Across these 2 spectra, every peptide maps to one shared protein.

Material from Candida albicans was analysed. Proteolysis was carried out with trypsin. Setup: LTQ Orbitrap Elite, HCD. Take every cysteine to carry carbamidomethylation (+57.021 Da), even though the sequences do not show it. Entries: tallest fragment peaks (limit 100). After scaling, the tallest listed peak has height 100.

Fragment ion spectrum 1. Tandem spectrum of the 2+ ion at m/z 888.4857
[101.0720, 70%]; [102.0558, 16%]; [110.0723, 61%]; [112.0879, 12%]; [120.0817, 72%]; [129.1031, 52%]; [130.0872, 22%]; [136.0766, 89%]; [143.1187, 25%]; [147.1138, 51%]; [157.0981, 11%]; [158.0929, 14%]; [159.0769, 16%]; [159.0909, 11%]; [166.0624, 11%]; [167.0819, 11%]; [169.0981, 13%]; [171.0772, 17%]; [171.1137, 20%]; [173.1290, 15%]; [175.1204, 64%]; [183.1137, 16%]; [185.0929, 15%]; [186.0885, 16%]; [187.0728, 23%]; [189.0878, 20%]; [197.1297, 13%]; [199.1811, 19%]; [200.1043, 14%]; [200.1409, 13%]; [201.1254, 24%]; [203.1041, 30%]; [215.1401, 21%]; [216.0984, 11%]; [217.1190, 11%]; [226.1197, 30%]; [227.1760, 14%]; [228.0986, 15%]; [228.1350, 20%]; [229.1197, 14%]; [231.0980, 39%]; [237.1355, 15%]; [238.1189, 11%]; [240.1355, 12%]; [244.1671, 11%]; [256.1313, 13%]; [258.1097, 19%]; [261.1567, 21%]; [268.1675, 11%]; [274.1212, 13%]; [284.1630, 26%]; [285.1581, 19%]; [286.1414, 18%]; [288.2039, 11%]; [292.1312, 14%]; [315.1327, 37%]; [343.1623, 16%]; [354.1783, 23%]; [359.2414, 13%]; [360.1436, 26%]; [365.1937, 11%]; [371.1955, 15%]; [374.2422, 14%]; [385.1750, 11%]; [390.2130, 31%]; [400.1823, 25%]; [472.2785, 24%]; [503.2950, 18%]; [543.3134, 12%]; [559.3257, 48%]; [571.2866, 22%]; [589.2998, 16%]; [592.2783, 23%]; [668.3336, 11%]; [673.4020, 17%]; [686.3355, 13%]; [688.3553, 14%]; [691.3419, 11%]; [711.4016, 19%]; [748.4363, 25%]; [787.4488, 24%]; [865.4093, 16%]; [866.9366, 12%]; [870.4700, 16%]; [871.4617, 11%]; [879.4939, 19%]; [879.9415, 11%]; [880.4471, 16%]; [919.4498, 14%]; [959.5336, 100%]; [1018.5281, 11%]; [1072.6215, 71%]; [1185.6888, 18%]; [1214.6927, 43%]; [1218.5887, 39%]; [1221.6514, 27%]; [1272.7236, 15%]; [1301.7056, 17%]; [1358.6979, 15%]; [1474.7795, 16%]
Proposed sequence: TSLSDSLLATNGIISQR
Probability correct: 0.99
Not ruled out: nothing close
Assigned peaks: y1+ 175.1204; y3+ 390.2130; y4+ 503.2950; y6+ 673.4020; y7+ 787.4488; y9+ 959.5336; y10+ 1072.6215; y11+ 1185.6888; y12+ 1272.7236; y14+ 1474.7795; b2+ 189.0878; y1-NH3+ 158.0929; y8-NH3+ 871.4617; b2-H2O+ 171.0772; b3-H2O+ 284.1630; b4-H2O+ 371.1955; b7-H2O+ 686.3355; b9-H2O+ 870.4700; int NGI 285.1581; imm. Q 101.0720; imm. R-NH3 112.0879

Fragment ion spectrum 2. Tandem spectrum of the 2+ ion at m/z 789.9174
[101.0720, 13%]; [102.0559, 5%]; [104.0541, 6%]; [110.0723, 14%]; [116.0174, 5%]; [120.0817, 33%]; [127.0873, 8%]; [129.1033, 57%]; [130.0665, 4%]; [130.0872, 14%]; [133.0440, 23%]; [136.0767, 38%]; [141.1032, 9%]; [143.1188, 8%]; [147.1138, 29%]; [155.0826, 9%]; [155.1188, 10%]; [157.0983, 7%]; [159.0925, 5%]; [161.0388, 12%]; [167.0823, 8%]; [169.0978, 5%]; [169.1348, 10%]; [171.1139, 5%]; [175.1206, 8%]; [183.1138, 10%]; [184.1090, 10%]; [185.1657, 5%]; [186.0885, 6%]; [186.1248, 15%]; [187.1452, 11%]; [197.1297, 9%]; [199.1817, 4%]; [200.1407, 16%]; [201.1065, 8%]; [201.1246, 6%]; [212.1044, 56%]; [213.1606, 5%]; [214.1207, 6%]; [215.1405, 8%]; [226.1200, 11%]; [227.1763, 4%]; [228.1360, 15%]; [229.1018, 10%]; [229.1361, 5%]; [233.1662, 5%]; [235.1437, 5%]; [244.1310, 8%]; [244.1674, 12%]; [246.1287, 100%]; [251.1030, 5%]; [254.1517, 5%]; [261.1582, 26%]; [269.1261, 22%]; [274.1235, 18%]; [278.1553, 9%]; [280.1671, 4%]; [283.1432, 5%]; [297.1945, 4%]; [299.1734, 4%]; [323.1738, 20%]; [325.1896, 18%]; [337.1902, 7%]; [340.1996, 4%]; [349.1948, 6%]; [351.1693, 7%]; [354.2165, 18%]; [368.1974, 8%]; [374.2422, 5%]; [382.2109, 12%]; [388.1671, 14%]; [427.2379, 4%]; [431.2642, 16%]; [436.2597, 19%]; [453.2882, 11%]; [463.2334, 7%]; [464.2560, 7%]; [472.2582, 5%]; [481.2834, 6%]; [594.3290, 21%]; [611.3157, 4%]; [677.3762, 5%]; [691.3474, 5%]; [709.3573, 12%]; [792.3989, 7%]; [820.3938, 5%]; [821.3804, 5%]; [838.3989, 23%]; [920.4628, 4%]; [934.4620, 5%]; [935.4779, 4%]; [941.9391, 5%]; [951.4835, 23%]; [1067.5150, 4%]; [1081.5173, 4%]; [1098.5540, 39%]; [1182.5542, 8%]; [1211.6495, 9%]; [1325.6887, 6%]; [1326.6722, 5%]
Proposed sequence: VGPNIFIEDYGLNK
Probability correct: 0.99
Not ruled out: nothing close
Assigned peaks: y1+ 147.1138; y2+ 261.1582; y3+ 374.2422; y4+ 431.2642; y5+ 594.3290; y6+ 709.3573; y7+ 838.3989; y8+ 951.4835; y9+ 1098.5540; y10+ 1211.6495; y11+ 1325.6887; b2+ 157.0983; b3+ 254.1517; b4+ 368.1974; b5+ 481.2834; y1-NH3+ 130.0872; y2-NH3+ 244.1310; y6-H2O+ 691.3474; y7-H2O+ 820.3938; y7-NH3+ 821.3804; y8-NH3+ 934.4620; b4-NH3+ 351.1693; b5-NH3+ 464.2560; a2+ 129.1033; a4+ 340.1996; a5+ 453.2882; int GPN 269.1261; int PNI 325.1896; int GPNI 382.2109; int PNIF 472.2582; imm. E 102.0559; imm. F 120.0817; imm. Y 136.0767

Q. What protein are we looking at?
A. Ribosome assembly protein 1 (RIA1, Q59WB7).

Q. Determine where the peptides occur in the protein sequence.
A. TSLSDSLLATNGIISQR (32-48), VGPNIFIEDYGLNK (809-822).

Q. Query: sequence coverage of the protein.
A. They account for 31 of the protein's 1044 residues (3%).